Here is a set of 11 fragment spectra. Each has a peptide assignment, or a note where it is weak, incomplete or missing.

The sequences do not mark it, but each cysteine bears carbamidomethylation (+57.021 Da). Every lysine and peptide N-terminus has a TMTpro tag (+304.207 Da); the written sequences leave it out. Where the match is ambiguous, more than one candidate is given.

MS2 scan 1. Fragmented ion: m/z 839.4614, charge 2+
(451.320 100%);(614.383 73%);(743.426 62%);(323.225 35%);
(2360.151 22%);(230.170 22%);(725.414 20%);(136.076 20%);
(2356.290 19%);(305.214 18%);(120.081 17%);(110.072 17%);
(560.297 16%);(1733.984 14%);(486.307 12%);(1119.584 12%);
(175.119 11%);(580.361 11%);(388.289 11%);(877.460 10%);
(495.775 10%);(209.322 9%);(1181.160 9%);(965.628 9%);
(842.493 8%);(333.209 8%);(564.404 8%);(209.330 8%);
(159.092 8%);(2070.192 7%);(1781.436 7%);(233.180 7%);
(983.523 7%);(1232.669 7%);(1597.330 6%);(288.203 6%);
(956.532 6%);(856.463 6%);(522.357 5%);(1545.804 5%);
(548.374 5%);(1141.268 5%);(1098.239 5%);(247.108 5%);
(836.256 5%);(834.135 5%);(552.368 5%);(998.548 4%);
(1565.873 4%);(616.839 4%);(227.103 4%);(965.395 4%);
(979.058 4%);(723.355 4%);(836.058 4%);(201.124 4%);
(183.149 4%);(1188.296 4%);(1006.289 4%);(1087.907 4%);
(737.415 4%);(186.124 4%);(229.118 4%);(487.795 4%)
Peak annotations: -
First choice: no peptide assigned

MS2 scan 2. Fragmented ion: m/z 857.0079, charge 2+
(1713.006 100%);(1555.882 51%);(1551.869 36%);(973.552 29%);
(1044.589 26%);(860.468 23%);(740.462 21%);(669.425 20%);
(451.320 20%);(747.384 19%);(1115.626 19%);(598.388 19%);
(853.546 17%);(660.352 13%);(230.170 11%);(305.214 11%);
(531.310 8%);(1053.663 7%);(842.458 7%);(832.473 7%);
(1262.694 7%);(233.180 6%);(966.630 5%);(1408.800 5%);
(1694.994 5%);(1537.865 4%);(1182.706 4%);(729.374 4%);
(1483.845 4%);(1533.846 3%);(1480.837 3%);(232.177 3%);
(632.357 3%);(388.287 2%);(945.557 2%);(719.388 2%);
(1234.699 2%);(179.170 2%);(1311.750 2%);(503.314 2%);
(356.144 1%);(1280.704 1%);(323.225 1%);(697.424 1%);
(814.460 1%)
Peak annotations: -
First choice: unknown

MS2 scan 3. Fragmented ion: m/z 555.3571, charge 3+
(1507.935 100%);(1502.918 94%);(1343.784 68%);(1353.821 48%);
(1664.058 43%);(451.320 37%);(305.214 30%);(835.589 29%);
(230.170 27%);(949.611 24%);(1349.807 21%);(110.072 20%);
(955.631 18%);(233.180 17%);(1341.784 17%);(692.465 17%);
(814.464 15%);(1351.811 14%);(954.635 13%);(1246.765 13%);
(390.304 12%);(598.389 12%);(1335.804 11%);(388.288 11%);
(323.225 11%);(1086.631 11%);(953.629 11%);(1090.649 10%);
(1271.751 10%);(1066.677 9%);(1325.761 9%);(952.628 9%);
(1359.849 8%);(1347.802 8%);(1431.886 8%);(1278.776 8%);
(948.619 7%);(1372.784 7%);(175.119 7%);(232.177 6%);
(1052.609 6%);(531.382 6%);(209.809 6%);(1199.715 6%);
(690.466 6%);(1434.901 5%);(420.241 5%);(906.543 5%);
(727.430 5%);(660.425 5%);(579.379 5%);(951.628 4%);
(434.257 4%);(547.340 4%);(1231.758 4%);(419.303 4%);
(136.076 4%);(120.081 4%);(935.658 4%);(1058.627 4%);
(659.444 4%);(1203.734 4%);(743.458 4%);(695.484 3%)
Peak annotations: -
First choice: no reliable match

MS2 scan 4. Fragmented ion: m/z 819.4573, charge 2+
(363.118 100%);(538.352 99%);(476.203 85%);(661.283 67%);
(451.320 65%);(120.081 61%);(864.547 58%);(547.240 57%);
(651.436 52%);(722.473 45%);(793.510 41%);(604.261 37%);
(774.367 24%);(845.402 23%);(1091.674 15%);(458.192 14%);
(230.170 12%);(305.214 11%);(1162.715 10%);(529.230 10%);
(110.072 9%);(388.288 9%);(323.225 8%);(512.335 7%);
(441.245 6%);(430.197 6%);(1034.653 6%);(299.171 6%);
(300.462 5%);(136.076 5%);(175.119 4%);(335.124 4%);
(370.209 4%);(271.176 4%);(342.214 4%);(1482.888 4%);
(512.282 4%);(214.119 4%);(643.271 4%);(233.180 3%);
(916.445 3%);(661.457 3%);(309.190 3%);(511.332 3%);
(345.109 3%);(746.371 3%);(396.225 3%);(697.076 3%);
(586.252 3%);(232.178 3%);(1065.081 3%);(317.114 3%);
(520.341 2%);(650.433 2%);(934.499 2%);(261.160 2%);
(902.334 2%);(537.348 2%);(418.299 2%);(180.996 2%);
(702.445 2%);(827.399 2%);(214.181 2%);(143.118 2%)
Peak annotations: -
First choice: not identified

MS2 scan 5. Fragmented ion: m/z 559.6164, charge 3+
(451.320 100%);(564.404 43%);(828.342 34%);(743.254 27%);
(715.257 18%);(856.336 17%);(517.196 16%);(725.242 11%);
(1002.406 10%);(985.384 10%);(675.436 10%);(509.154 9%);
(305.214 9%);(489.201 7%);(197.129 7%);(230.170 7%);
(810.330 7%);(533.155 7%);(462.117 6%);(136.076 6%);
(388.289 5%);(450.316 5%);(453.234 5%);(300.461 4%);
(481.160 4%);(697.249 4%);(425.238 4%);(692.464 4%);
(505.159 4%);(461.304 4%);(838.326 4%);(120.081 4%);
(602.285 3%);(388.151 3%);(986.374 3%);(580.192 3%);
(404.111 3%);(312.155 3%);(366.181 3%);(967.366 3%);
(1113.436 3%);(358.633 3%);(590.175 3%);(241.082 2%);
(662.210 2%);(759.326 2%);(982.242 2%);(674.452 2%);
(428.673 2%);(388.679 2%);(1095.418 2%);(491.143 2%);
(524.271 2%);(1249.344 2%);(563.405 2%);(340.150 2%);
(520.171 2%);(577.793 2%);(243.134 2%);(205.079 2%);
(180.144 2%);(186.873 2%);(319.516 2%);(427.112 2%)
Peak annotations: -
First choice: not identified

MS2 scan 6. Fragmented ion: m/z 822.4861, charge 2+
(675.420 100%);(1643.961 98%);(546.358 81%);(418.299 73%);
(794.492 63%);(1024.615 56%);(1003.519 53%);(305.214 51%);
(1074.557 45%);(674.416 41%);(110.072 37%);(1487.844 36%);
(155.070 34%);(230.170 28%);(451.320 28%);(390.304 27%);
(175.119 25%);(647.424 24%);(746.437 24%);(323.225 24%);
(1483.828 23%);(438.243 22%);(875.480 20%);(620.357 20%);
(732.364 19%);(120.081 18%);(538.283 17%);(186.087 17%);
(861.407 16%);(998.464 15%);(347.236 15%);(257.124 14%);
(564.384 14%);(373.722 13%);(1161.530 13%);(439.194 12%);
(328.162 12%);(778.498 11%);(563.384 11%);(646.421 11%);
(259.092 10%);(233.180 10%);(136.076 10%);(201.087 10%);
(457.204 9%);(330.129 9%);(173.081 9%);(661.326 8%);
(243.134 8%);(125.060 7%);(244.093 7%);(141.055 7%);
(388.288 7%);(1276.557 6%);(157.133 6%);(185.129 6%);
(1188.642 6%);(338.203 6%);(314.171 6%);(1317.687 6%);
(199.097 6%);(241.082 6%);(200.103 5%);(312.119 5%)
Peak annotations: -
First choice: unidentified

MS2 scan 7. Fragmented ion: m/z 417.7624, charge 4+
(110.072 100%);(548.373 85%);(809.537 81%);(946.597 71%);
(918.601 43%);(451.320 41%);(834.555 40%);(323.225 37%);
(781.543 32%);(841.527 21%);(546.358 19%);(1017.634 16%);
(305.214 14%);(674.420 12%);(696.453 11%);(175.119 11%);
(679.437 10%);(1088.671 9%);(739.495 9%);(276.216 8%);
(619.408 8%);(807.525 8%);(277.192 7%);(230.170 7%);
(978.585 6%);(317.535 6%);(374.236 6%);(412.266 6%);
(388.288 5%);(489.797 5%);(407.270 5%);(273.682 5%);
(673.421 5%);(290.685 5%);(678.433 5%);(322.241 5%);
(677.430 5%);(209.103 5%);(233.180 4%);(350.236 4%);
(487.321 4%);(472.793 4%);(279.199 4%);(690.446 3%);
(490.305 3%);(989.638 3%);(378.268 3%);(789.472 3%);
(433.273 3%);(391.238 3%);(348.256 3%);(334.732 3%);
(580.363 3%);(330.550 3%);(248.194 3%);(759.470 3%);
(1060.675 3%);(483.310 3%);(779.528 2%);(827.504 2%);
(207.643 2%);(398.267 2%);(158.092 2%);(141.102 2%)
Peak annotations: -
First choice: unidentified

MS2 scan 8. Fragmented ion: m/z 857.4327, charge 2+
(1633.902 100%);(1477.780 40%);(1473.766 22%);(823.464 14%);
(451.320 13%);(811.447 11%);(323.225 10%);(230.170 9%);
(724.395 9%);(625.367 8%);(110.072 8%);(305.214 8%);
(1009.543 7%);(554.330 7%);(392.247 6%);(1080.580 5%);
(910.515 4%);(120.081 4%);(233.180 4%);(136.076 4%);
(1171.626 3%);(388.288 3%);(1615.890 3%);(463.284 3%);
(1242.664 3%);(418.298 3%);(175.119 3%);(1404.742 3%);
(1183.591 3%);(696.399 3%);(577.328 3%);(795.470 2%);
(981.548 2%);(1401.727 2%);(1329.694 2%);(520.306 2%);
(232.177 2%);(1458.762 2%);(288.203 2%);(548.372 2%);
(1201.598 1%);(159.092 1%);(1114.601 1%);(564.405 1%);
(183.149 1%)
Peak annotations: -
First choice: unknown

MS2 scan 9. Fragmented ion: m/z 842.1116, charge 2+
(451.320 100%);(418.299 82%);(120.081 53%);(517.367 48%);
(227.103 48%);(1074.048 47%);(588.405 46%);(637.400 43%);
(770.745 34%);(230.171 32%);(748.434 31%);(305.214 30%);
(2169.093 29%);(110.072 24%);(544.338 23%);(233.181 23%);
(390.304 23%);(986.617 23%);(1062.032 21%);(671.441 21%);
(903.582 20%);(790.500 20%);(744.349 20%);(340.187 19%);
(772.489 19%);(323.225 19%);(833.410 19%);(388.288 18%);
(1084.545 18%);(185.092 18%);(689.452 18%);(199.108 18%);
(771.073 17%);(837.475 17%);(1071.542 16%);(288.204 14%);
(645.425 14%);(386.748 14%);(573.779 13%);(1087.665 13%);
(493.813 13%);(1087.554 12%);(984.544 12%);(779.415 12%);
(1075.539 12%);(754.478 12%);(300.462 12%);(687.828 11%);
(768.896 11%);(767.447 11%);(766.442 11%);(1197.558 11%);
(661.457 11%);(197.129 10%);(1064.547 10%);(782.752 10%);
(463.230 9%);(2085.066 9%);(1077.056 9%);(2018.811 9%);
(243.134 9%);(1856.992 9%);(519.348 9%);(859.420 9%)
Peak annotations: -
First choice: no confident match

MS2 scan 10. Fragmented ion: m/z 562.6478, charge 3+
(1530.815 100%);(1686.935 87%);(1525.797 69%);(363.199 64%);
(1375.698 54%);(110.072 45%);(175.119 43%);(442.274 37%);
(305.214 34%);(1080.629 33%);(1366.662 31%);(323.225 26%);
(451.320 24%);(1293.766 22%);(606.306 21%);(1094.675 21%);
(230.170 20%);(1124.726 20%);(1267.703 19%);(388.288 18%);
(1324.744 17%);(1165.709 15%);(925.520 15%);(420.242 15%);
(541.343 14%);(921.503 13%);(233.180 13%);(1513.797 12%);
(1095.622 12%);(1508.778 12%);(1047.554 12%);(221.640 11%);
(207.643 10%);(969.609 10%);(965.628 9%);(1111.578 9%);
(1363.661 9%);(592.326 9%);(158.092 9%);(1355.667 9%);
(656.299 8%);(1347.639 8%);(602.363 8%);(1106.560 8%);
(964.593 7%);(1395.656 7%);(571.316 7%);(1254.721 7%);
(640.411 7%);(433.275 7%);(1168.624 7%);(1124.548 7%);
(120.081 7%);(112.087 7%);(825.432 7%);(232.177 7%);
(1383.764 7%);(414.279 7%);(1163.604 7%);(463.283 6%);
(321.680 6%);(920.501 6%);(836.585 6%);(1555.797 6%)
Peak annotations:
- y1+ +R, 175.12
- y3+ +ST, 363.20
- y7+, 1080.63
- b1+ +D, 420.24
- b3+ +AD, 606.31
- b5+ +GK, 1095.62
- y1-NH3+, 158.09
- a2+, 463.28
- imm. R-NH3, 112.09
- cleaved tag, 305.21
First choice: DADGKLDSTR
Posterior probability: 60%

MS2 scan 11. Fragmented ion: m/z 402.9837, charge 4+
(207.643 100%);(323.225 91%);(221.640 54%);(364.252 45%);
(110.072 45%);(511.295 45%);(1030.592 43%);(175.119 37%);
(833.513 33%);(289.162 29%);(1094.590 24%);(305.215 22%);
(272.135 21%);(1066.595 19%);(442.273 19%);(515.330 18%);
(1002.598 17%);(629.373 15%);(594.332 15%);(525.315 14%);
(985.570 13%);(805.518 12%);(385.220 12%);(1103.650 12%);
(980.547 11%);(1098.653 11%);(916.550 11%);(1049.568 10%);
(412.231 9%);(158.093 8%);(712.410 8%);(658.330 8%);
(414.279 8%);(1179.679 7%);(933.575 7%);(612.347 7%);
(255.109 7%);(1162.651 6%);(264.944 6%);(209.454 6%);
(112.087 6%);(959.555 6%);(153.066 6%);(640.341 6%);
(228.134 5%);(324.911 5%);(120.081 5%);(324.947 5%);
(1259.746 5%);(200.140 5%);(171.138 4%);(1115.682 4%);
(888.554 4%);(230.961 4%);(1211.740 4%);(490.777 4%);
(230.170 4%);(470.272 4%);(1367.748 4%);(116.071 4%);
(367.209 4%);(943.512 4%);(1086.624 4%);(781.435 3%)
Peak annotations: -
First choice: none found

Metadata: Source organism: Python bivittatus. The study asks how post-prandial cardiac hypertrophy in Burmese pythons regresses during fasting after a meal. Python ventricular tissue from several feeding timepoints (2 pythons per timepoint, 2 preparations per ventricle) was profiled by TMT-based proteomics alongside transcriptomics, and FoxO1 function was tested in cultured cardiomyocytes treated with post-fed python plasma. Digestion enzyme: trypsin. Run on Q Exactive HF-X. Charge deconvolution was applied to those fragments whose charge was readable.